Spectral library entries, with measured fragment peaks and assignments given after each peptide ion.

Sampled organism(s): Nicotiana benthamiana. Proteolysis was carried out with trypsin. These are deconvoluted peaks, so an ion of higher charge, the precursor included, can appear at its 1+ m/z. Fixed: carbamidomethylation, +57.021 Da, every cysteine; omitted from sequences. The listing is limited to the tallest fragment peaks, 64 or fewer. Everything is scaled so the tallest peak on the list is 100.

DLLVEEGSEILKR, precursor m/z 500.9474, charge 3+
101.071: 5
102.055: 8 imm E
110.071: 7
120.081: 45
128.107: 22
129.102: 12
130.086: 6
136.076: 10
147.113: 13
159.076: 12
159.091: 8
169.133: 13
175.119: 20 y1
183.113: 6
183.149: 16
185.165: 15
187.144: 6
197.128: 13
199.180: 20
201.123: 57 a2
211.144: 8
213.123: 6
213.159: 8
227.175: 7
229.118: 34 b2
235.119: 19
258.145: 6
270.108: 5
274.187: 14
342.202: 9 b3
389.214: 5
445.254: 7
547.278: 12
564.244: 6
613.345: 6
615.382: 8
619.356: 8
646.343: 9
677.329: 5
699.369: 7
743.398: 100
771.362: 6
790.412: 8
802.478: 24 y7
844.405: 6
846.407: 10
913.508: 7 y8-H2O
931.519: 31 y8
958.502: 46
1042.550: 32 y9-H2O
1060.563: 45 y9
1095.559: 13
1159.631: 31 y10
1192.613: 24
1212.480: 7
1242.500: 13
1254.498: 9
1272.510: 27
1272.714: 17 y11
1325.567: 7
1342.583: 9
1367.576: 7
1385.593: 16
1402.749: 15
Match confidence: 99%

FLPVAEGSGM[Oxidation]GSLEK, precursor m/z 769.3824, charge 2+
120.081: 9 imm F
129.102: 2 y1-H2O
130.086: 1 y1-NH3
136.076: 1
147.113: 4 y1
169.133: 29 internal PV-CO
175.119: 2
197.128: 19 internal PV
233.165: 16 a2
244.166: 1
261.160: 7 b2
268.165: 11 internal PVA
276.155: 1 y2
358.212: 3 b3
369.213: 1
397.208: 7 internal PVAE
415.233: 1
440.251: 1
454.229: 1 internal PVAEG
533.293: 2 y5
666.325: 1
737.353: 4 y7
760.382: 1 prec-H2O++
817.404: 5 y9-CH4SO
824.381: 4 y8
881.402: 20 y9
946.448: 4 y10-CH4SO
992.435: 2 y10-H2O
1010.444: 15 y10
1017.481: 12 y11-CH4SO
1063.474: 2 y11-H2O
1081.482: 46 y11
1116.555: 2 y12-CH4SO
1131.499: 2
1180.550: 8 y12
1213.604: 19 y13-CH4SO
1259.593: 4 y13-H2O
1277.602: 100 y13
1321.657: 1
1390.690: 2 y14
Match confidence: 99%

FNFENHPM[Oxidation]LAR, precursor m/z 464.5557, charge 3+
102.055: 2 imm E
110.071: 5 imm H
120.081: 52 imm F
129.102: 9
130.086: 4
136.076: 17
147.044: 2
147.113: 15
157.133: 2
175.119: 7 y1
185.128: 3
185.165: 4
191.118: 3
197.128: 6
201.123: 31
213.159: 2
215.139: 5
217.097: 6
219.113: 11
225.123: 3
229.118: 33
234.124: 3 a2
245.092: 3 b2-NH3
246.181: 13
249.159: 4
262.118: 5 b2
274.187: 4
318.181: 3
342.202: 3
460.312: 6
490.262: 4
500.225: 2
539.330: 9 y5-CH4SO
570.286: 2
571.381: 15
573.395: 3
587.314: 100
603.328: 13 y5
643.354: 2
648.279: 3
651.345: 6
686.406: 6
700.397: 19
717.417: 2
740.385: 4 y6
794.316: 2
854.430: 5 y7
927.566: 60
965.459: 3 y8-H2O
983.473: 3 y8
1066.540: 9 y9-CH4SO
1091.594: 2
1130.539: 13 y9
1152.680: 2
1163.557: 8
1180.583: 4 y10-CH4SO
1210.533: 2
1227.555: 9 y10-NH3
1231.662: 2
1244.582: 6 y10
1328.672: 3
1346.690: 11
1372.706: 4
1391.718: 5
Match confidence: 99%

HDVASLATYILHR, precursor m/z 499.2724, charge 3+
102.055: 4
110.071: 27 imm H
120.081: 66
129.102: 12
136.076: 54 imm Y
147.112: 8
159.092: 4
175.119: 24 y1
183.149: 15
199.107: 5
199.180: 5
200.139: 15
205.097: 5
211.144: 10
217.118: 65
227.139: 4
228.134: 12
237.123: 6
244.166: 7
253.092: 8 b2
312.178: 15 y2
329.181: 9
341.218: 5
347.680: 4 b7++
361.219: 7
386.181: 5
423.199: 7 b4
425.262: 46 y3
442.266: 10
443.224: 5
481.246: 6
489.276: 28
492.220: 16 b5-H2O
510.230: 20 b5
537.301: 9
538.345: 55 y4
539.280: 6
556.308: 14
571.286: 8
602.361: 11
605.305: 17 b6-H2O
623.314: 21 b6
664.382: 5
666.360: 10 a7
669.392: 7
684.370: 38
694.351: 23 b7
699.414: 100
701.409: 50 y5
713.489: 8
777.388: 25 b8-H2O
795.399: 10 b8
797.457: 16
802.456: 45 y6
850.445: 12
855.485: 5 y7-H2O
873.494: 14 y7
912.457: 9
940.451: 7 b9-H2O
965.667: 6
979.653: 12
997.678: 11
1477.791: 12
1496.802: 6
Match confidence: 99%

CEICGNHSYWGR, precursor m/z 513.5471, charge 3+
102.055: 7 imm E
110.071: 11 imm H
120.081: 22
129.102: 34
133.043: 25 a1
136.076: 10 imm Y
143.118: 40
147.113: 13
171.076: 7
171.113: 50
173.128: 22
175.119: 14 y1
185.165: 6
199.054: 6
201.123: 17
215.139: 7
232.141: 6 y2
233.165: 10
254.149: 13
262.085: 18 a2
271.115: 6
272.161: 10
276.065: 7
279.138: 6
288.203: 7
290.080: 17 b2
325.223: 7
353.218: 8
385.256: 6
416.225: 7
418.219: 7 y3
444.281: 7
472.287: 82
517.298: 13
559.733: 7 y9-H2O++
571.356: 35
581.282: 15 y4
630.356: 13
654.393: 30
668.315: 22 y5
672.403: 100
699.342: 6
725.431: 32
743.441: 37
750.425: 6
763.339: 10
777.451: 14
781.457: 7
805.377: 13 y6
810.409: 9
824.435: 6
824.499: 65
912.420: 28
944.459: 7
976.441: 22 y8
1007.483: 12
1026.524: 28
1101.428: 6
1119.445: 22 y9-NH3
1136.467: 63 y9
1249.554: 38 y10
1323.619: 8
1360.583: 12 y11-H2O
1378.594: 8 y11
Match confidence: 99%

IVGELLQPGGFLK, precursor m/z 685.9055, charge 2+
101.071: 5 imm Q
102.055: 4 imm E
110.071: 4
120.081: 18 imm F
129.102: 8 y1-H2O
130.086: 3 y1-NH3
136.076: 11
143.118: 3
147.113: 8 y1
157.097: 3 internal VG
159.092: 4
162.091: 5
175.119: 7
183.149: 3
185.165: 72 a2
187.071: 5 internal GE
199.180: 4 internal LL-CO
201.124: 3
211.180: 4
213.160: 27 b2
214.118: 3
227.139: 3
227.175: 6 internal LL
230.113: 7
242.149: 3 internal LQ
243.134: 4 internal EL
255.132: 4
270.181: 8 b3
272.172: 67
277.118: 39
286.139: 8 internal VGE
291.170: 3
300.155: 16 internal GEL
305.113: 36
329.108: 3
359.171: 3 internal PGGF
371.228: 6 a4
376.150: 35
399.223: 19 b4
413.239: 9 internal GELL
467.285: 3
470.201: 3
472.255: 6 internal PGGFL
484.313: 6 a5
512.308: 11 b5
523.217: 7
618.360: 98 y6
621.294: 6
728.410: 6
729.393: 24 y7-NH3
746.414: 20 y7
750.340: 15
849.409: 18
859.502: 41 y8
940.452: 3
972.587: 24 y9
982.558: 4
987.450: 5
996.478: 22
1067.512: 17
1101.637: 5 y10
1134.557: 3
1158.651: 100 y11
1257.727: 9 y12
Match confidence: 99%